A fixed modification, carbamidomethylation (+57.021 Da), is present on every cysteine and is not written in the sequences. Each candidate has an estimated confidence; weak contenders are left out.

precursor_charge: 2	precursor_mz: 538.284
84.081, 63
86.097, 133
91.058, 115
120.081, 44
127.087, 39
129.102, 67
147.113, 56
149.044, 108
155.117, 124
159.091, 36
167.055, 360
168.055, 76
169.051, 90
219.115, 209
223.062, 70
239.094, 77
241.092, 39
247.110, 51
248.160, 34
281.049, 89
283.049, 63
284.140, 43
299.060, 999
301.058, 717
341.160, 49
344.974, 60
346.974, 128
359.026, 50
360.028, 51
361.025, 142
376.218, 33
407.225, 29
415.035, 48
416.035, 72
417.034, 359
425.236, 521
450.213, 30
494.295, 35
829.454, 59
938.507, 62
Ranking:
1. M[+15.9949]VGPWIQTK	50%
Neutral mass: 1074.553 Da
Peak annotations: 84.081 Imm-K-NH3 | 86.097 Imm-L/I | 129.102 y1-H2O | 147.113 y1 | 159.091 Imm-W | 219.115 a2 | 247.110 b2 | 248.160 y2 | 376.218 y3 | 829.454 y7

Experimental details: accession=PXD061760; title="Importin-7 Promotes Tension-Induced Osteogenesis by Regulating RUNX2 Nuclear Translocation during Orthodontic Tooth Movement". Biological source: Rattus norvegicus. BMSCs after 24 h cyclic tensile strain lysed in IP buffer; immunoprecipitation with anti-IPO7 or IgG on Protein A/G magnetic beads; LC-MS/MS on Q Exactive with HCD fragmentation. Conditions of this sample: material: bone marrow mesenchymal stem cells (lysate); pull-down: anti-IPO7 antibody; extract: immunoprecipitate. Digestion: trypsin. Mass spectrometer: Q Exactive. Where isotope peaks gave a fragment's charge, it was converted to its singly charged m/z.